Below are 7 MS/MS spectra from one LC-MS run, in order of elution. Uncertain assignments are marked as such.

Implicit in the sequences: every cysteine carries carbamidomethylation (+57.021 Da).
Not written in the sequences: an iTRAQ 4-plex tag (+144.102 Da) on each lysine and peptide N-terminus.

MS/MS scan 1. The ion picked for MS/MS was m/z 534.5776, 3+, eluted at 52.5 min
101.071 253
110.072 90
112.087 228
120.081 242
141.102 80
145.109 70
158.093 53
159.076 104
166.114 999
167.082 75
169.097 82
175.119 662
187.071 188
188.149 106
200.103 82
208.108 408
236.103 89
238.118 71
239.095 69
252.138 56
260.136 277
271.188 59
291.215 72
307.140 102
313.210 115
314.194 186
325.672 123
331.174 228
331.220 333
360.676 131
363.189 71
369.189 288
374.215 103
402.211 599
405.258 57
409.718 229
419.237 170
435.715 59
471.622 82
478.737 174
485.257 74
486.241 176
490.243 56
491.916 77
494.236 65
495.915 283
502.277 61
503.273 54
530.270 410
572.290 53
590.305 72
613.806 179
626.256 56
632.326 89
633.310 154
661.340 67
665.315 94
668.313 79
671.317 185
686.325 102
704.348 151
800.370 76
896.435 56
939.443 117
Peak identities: 175.119 y1; 331.220 y2; 166.114 y2^2+; 503.273 y4; 252.138 y4^2+; 325.672 y5^2+; 409.718 y7^2+; 260.136 b1; 331.174 b2; 402.211 b3; 530.270 b4; 158.093 y1-NH3; 313.210 y2-H2O; 314.194 y2-NH3; 485.257 y4-H2O; 486.241 y4-NH3; 632.326 y5-H2O; 633.310 y5-NH3; 704.348 y6-NH3; 686.325 b6-H3PO4; 665.315 b12-H3PO4^2+; 374.215 a3; 502.277 a4; 141.102 PA-CO internal; 169.097 PA internal; 200.103 AQ internal; 101.071 Q immonium; 112.087 R-NH3 immonium; 120.081 F immonium; 145.109 cleaved tag
Candidate: DAAQSS[Phospho]PAFGDRR
Confidence: highly likely
Next best: DAAQS[Phospho]SPAFGDRR (less likely)
Same sequence; the site is what is uncertain.

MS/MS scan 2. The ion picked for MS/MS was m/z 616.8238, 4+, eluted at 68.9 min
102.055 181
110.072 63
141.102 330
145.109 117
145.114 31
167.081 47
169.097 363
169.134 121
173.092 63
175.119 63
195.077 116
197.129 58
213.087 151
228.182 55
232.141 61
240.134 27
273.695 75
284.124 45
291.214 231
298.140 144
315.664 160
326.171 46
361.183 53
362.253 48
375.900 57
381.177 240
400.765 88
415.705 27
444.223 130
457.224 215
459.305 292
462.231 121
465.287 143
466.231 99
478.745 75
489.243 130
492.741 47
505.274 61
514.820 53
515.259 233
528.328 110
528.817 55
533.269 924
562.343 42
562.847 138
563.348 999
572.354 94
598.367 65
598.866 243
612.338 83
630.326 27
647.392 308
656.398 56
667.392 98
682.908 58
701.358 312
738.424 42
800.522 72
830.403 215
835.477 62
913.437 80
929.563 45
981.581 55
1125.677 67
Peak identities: 291.214 y1; 362.253 y2; 459.305 y3; 612.338 y8^2+; 232.141 b1; 361.183 b2; 462.231 b3; 533.269 b4; 630.326 b5; 701.358 b6; 830.403 b7; 528.328 y4-H3PO4; 800.522 y5-H3PO4; 400.765 y5-H3PO4^2+; 929.563 y6-H3PO4; 465.287 y6-H3PO4^2+; 505.274 y6-H2O^2+; 514.820 y7-H3PO4^2+; 1125.677 y8-H3PO4; 563.348 y8-H3PO4^2+; 598.866 y9-H3PO4^2+; 647.392 y10-H3PO4^2+; 682.908 y11-H3PO4^2+; 444.223 b3-H2O; 515.259 b4-H2O; 913.437 b8-H2O; 141.102 AP-CO internal; 169.097 AP internal; 169.134 PV-CO internal; 173.092 TA internal; 197.129 PV internal; 240.134 APA internal; 298.140 PAE internal; 326.171 PVE internal; 598.367 PVEK internal; 102.055 E immonium; 145.109 cleaved tag
Candidate: SETAPAETAAPAPVEKS[Phospho]PAK
Confidence: almost certain

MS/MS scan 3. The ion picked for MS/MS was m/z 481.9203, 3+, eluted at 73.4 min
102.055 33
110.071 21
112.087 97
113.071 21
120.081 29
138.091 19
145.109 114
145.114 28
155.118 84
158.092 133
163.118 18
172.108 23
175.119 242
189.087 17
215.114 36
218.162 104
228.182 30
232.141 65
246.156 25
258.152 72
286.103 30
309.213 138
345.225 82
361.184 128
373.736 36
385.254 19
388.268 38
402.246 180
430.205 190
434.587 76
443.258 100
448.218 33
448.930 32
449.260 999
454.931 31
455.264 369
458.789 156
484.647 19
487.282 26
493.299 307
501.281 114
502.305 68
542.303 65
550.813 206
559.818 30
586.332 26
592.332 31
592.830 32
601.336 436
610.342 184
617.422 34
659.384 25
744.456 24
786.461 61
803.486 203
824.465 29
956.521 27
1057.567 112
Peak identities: 175.119 y1; 232.141 y2; 345.225 y3; 617.422 y4; 309.213 y4^2+; 373.736 y5^2+; 803.486 y6; 402.246 y6^2+; 458.789 y7^2+; 246.156 b1; 361.184 b2; 158.092 y1-NH3; 215.114 y2-NH3; 786.461 y6-NH3; 493.299 y8-H3PO4^2+; 550.813 y9-H3PO4^2+; 430.205 b3-H3PO4; 501.281 b7-H3PO4^2+; 586.332 b9-H3PO4^2+; 218.162 a1; 449.260 precursor-H3PO4^3+; 102.055 E immonium; 112.087 R-NH3 immonium; 145.109 cleaved tag
Candidate: TDS[Phospho]IGEKLGR
Confidence: almost certain

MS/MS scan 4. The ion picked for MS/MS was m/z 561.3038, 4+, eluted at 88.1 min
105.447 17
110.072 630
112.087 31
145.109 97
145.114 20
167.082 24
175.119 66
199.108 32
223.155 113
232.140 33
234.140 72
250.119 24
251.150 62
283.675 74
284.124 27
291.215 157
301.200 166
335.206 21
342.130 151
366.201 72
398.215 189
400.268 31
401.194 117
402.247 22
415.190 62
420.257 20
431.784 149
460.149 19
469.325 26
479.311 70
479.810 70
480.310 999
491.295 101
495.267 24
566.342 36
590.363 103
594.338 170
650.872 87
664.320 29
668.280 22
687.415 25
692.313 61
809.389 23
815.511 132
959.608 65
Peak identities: 291.215 y1; 420.257 y2; 491.295 y3; 590.363 y4; 431.784 y5^2+; 959.608 y6; 480.310 y6^2+; 650.872 y9^2+; 232.140 b1; 692.313 b5; 415.190 b6^2+; 402.247 y2-H2O; 398.215 b3-H3PO4; 495.267 b4-H3PO4; 594.338 b5-H3PO4; 366.201 b6-H3PO4^2+; 301.200 a2; 664.320 a5; 223.155 HL-CO internal; 251.150 HL internal; 342.130 PED internal; 469.325 PKV internal; 110.072 H immonium; 145.109 cleaved tag
Candidate: SPS[Phospho]PVHLPEDPKVAEK
Confidence: highly likely

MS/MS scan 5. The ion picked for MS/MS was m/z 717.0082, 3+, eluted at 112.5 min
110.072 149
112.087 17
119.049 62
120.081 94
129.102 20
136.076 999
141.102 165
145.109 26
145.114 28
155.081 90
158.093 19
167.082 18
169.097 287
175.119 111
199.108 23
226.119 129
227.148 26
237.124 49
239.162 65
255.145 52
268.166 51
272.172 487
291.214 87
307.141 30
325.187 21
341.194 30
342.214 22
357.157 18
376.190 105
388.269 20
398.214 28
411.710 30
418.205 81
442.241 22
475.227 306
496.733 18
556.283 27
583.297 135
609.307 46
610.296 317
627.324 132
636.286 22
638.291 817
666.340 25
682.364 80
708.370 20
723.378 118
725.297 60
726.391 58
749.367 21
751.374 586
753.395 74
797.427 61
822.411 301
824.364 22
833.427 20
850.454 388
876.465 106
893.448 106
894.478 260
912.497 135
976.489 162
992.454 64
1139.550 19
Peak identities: 175.119 y1; 272.172 y2; 725.297 y6; 824.364 y7; 992.454 y9; 496.733 y9^2+; 418.205 b3; 475.227 b4; 638.291 b5; 751.374 b6; 822.411 b7; 893.448 b8; 158.093 y1-NH3; 255.145 y2-NH3; 341.194 y3-H3PO4; 442.241 y4-H3PO4; 627.324 y6-H3PO4; 726.391 y7-H3PO4; 797.427 y8-H3PO4; 894.478 y9-H3PO4; 976.489 b9-H2O; 1139.550 b10-H2O; 610.296 a5; 723.378 a6; 141.102 PA-CO internal; 169.097 PA internal; 268.166 PAV internal; 325.187 PAVG internal; 112.087 R-NH3 immonium; 136.076 Y immonium; 145.109 cleaved tag
Candidate: GSEGYLAATYPAVGQTS[Phospho]PR
Confidence: almost certain

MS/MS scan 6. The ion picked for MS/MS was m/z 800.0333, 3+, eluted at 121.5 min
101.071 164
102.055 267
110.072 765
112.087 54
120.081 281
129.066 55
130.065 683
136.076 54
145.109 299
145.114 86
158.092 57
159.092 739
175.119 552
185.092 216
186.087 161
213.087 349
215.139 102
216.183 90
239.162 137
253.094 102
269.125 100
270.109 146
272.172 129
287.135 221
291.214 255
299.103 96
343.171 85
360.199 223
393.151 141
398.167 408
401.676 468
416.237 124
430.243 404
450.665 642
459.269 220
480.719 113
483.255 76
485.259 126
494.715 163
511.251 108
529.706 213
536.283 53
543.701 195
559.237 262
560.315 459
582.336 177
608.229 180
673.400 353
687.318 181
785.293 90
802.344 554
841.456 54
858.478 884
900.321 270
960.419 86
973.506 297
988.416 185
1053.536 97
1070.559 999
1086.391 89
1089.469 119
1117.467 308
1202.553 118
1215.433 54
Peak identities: 175.119 y1; 360.199 y3; 459.269 y4; 560.315 y5; 673.400 y6; 858.478 y8; 973.506 y9; 1070.559 y10; 416.237 b2; 785.293 b5; 393.151 b5^2+; 900.321 b6; 450.665 b6^2+; 1086.391 b7; 543.701 b7^2+; 1215.433 b8; 608.229 b8^2+; 158.092 y1-NH3; 343.171 y3-NH3; 841.456 y8-NH3; 1053.536 y10-NH3; 485.259 b3-H3PO4; 687.318 b5-H3PO4; 802.344 b6-H3PO4; 401.676 b6-H3PO4^2+; 988.416 b7-H3PO4; 494.715 b7-H3PO4^2+; 1117.467 b8-H3PO4; 559.237 b8-H3PO4^2+; 185.092 PD-CO internal; 186.087 GQ internal; 213.087 PD internal; 215.139 IT internal; 270.109 PDG internal; 398.167 PDGQ internal; 511.251 PDGQI internal; 101.071 Q immonium; 102.055 E immonium; 112.087 R-NH3 immonium; 159.092 W immonium; 145.109 cleaved tag
Candidate: RDS[Phospho]SDDWEIPDGQITVGQR
Confidence: more likely than not
Next best: RDSS[Phospho]DDWEIPDGQITVGQR (less likely)
Same sequence; the site is what is uncertain.

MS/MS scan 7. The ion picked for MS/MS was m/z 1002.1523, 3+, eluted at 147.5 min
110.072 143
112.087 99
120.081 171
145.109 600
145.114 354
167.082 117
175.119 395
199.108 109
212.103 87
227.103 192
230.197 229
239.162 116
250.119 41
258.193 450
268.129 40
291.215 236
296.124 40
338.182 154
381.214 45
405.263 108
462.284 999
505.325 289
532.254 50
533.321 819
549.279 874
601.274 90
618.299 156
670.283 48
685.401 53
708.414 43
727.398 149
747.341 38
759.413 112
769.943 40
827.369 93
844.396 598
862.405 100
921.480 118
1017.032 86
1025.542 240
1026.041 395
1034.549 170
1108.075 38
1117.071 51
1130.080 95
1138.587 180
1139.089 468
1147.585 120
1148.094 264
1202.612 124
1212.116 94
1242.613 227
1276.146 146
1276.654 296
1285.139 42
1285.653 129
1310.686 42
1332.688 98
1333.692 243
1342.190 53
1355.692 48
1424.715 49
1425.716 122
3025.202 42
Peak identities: 175.119 y1; 338.182 y2; 549.279 y4; 258.193 b1; 405.263 b2; 462.284 b3; 533.321 b4; 759.413 b6; 532.254 y4-NH3; 618.299 y5-H3PO4; 747.341 y6-H3PO4; 844.396 y7-H3PO4; 1242.613 y11-H3PO4; 1355.692 y12-H3PO4; 727.398 b13-H3PO4^2+; 1285.139 b23-H3PO4^2+; 230.197 a1; 505.325 a4; 199.108 PT internal; 212.103 PN internal; 227.103 PE internal; 112.087 R-NH3 immonium; 120.081 F immonium; 145.109 cleaved tag
Candidate: LFGAPEPS[Phospho]TIARSLPTTVPES[Phospho]PNYR
Confidence: about even
Next best: LFGAPEPSTIARS[Phospho]LPTTVPES[Phospho]PNYR (about even); LFGAPEPST[Phospho]IARSLPTTVPES[Phospho]PNYR (less likely)
Same sequence; the site is what is uncertain.

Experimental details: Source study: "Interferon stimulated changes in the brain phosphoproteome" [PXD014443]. Sample species: Mus musculus. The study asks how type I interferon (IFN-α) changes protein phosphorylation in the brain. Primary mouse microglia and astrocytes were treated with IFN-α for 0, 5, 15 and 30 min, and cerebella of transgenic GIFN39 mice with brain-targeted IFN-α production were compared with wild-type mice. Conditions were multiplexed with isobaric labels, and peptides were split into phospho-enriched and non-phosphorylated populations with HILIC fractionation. Recorded for this sample: material: primary astrocytes; extract: singly phosphorylated peptides; fraction: 2. Digestion protease: trypsin. Spectrometer: Q Exactive.